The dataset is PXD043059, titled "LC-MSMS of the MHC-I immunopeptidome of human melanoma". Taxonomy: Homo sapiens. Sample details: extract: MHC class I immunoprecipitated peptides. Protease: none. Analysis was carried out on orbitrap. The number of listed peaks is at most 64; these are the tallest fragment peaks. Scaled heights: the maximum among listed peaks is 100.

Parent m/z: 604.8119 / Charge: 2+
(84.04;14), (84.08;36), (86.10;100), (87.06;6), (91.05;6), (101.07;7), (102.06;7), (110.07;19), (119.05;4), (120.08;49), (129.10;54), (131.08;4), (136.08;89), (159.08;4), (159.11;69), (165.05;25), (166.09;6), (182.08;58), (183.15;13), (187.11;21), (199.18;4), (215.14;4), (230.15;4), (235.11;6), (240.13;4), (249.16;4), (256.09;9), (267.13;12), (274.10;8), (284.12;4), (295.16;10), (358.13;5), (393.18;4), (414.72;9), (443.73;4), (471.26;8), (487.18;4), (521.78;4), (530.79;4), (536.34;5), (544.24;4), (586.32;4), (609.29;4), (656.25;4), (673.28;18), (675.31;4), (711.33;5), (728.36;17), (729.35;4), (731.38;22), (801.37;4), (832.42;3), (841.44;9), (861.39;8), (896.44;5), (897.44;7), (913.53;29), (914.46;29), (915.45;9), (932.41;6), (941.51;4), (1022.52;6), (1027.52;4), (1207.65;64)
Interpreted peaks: 182.08 = y1 +Y, 295.16 = y2 +L, 536.34 = y4 +KL, 1022.52 = y8, 187.11 = b2 +SV, 544.24 = b5 +DNQ, 673.28 = b6 +E, 801.37 = b7 +K, 914.46 = b8 +L, 284.12 = b3-H2O, 656.25 = b6-NH3, 896.44 = b8-H2O, 897.44 = b8-NH3, 159.11 = a2, 358.13 = DNQ internal, 487.18 = DNQE internal, 84.04 = E-H2O immonium, 84.08 = K-NH3 immonium, 86.10 = L/I immonium, 87.06 = N immonium, 101.07 = Q immonium, 102.06 = E immonium, 136.08 = Y immonium
Putative peptide: SVDNQEKLLY
Probability correct: 99%
PTMs: none; Precursor error: +0.6 ppm; Explained intensity: 52%; Backbone bonds with an ion: 6 of 9; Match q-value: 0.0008; Organism: Homo sapiens